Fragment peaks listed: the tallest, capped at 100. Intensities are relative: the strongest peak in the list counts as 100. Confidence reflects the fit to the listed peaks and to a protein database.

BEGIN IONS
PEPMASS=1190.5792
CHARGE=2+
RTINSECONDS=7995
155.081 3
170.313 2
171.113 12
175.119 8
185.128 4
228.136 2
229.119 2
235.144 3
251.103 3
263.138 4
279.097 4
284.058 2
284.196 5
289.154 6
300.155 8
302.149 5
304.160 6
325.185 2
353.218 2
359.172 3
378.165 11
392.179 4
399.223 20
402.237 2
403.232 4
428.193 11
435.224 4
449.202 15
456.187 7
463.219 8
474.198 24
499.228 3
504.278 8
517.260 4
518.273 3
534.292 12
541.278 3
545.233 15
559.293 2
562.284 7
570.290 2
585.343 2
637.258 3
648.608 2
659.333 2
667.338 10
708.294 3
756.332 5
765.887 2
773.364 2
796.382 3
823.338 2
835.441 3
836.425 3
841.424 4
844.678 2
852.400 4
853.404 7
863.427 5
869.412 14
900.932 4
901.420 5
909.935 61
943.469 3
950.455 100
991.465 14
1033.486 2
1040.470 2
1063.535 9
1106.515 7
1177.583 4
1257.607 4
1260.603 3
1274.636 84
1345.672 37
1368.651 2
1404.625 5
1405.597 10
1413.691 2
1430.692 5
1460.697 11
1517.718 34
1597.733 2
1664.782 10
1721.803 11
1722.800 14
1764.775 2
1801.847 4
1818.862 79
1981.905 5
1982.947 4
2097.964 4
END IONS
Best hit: VALDYPGFGDAPNLPGEYTVER
Confidence: 99%
Mods: none | Monoisotopic mass: 2379.1383 Da | Species: Aquifex aeolicus | Neutral mass: 2379.144 Da
Peak labels: 950.455 [y8] | 1274.636 [y11] | 1818.862 [y17] | 909.935 [y17^2] | 1345.672 [y12] | 1517.718 [y14] | 474.198 [PGFGD internal] | 399.223 [b4] | 545.233 [PGFGDA internal] | 991.465 [y18^2] | 1722.800 [y16 13C] | 534.292 [a5] | 171.113 [b2] | 1460.697 [y13] | 1721.803 [y16] | 667.338 [y5] | 1664.782 [y15] | 1063.535 [y9] | 504.278 [y4] | 175.119 [y1] | 463.219 [ALDY internal] | 300.155 [ALD internal] | 1106.515 [b11] | 562.284 [b5] | 853.404 [y7] | 304.160 [y2] | 901.420 [y17-NH3^2] | 302.149 [PGF internal] | 284.196 [b3] | 1430.692 [b14] | 863.427 [b8] | 900.932 [y17-H2O^2] | 1257.607 [y11-NH3] | 1177.583 [y10] | 403.232 [y3] | 279.097 [DY internal] | 392.179 [LDY internal] | 185.128 [AL internal] | 1801.847 [y17-NH3] | 852.400 [y16-H2O^2] | 251.103 [DY-CO internal] | 796.382 [y6] | 359.172 [PGFG internal] | 155.081 [PG internal] | 229.119 [LD internal] | 1040.470 [y19-NH3^2] | 325.185 [PNL internal] | 659.333 [b6] | 228.136 [NL internal]

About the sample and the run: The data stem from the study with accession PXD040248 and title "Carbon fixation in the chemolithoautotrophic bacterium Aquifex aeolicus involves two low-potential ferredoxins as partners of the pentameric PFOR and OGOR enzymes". Sample species: Aquifex aeolicus. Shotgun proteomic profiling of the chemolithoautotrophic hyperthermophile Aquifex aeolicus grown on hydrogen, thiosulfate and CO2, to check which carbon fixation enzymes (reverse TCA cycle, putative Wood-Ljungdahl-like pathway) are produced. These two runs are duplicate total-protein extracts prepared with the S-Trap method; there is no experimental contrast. Conditions of this sample: strain: VF5; material: cells; medium: SME mineral medium with thiosulfate under H2/CO2; time: late exponential phase; extract: total protein extract (5% SDS), S-Trap digestion. The protease here was trypsin. Acquired on Q Exactive with HCD.